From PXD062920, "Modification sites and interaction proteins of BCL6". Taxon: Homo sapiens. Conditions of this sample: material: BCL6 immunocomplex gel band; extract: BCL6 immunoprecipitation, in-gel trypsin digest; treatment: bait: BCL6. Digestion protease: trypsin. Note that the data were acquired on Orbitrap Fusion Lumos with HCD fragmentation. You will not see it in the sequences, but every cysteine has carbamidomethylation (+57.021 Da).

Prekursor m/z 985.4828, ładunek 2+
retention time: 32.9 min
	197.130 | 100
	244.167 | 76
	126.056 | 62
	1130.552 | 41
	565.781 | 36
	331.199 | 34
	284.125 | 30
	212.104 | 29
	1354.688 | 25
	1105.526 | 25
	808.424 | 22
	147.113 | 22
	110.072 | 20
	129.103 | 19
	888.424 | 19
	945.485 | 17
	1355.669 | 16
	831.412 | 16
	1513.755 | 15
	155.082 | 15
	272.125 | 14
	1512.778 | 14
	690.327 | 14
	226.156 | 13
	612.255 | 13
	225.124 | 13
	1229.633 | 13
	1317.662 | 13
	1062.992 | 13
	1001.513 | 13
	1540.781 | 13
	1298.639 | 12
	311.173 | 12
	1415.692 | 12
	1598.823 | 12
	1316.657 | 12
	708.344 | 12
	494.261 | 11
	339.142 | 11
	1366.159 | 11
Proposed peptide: AEAAEVAAGAAGLGPPFGGGGDK (prob. 0.60); another sequence or form (prob. 0.40)
Precursor neutral mass: 1968.951 Da
Peak annotations:
m/z 147.113: y1
m/z 129.103: y1-H2O
m/z 888.424: y10
m/z 831.412: y9
m/z 272.125: b3
m/z 1001.513: y11